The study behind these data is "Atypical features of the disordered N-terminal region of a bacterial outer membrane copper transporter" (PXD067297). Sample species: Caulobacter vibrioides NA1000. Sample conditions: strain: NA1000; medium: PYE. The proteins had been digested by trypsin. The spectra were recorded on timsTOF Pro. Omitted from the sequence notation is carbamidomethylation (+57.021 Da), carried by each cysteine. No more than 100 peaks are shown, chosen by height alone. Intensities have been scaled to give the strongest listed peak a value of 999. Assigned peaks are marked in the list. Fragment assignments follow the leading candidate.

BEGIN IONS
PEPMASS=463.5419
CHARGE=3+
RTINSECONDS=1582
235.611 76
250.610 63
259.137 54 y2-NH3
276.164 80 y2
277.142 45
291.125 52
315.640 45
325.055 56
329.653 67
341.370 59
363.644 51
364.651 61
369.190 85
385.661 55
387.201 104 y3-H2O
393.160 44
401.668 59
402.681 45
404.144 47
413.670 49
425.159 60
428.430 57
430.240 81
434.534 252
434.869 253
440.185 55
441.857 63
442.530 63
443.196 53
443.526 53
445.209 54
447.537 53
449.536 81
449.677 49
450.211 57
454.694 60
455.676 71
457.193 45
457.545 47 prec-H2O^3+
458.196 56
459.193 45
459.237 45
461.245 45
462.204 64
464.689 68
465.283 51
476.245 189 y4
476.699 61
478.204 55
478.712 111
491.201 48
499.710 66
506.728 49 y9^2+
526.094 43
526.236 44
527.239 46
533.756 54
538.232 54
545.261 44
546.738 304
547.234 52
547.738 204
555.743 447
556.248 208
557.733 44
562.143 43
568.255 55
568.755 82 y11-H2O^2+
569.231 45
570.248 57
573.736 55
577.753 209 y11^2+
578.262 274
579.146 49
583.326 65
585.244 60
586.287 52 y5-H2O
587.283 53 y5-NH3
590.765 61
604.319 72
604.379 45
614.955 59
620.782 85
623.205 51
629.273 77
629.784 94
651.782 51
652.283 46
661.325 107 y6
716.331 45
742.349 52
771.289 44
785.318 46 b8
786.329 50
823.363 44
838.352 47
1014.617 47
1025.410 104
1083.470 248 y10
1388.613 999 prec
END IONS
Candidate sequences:
1. SFAAIEAGQAETR and a calcium ion in place of two protons (+37.947 Da), position not fixed by the fragments (0.90)